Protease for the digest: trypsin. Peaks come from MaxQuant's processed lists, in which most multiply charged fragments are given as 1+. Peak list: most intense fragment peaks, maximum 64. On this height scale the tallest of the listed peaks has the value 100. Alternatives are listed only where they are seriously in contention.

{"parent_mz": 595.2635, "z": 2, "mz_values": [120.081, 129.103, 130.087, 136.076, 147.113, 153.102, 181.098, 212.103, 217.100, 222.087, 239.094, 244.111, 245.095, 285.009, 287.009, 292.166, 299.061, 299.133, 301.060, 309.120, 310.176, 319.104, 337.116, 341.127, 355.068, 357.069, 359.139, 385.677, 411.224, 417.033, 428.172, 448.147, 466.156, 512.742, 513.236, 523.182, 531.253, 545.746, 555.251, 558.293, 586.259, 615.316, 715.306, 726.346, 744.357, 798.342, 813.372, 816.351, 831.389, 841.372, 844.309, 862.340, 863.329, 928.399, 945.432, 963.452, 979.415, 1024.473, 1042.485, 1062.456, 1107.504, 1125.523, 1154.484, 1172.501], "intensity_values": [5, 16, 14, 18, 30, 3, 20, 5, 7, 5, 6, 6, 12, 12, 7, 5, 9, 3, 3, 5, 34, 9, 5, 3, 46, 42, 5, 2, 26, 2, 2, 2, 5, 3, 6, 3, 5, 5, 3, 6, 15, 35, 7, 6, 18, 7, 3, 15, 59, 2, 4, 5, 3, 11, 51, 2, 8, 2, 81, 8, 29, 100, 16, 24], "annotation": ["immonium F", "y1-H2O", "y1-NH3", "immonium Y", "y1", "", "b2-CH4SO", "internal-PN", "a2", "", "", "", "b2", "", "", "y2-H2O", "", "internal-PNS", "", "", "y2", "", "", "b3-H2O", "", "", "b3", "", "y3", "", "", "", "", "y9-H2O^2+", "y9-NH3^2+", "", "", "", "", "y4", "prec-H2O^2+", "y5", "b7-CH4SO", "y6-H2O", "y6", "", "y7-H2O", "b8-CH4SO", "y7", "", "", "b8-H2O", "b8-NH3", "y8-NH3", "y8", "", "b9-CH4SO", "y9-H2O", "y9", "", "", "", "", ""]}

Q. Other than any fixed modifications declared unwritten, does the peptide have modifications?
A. Yes. Present: oxidation on M1.

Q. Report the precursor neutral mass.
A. First m/z − 1.00728, then × 2: 1188.512 Da.

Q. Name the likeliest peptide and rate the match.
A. {"M(+15.99)PNSEGFTYK": "99%"}

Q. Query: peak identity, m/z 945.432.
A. m/z 945.432 corresponds to y8, i.e. the last 8 residues (NSEGFTYK), charge 1+.

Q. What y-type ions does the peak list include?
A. y1, y2, y3, y4, y5, y6, y7, y8 and y9.

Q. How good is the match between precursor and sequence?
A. A theoretical m/z of 595.2633 puts the error at +0.3 ppm.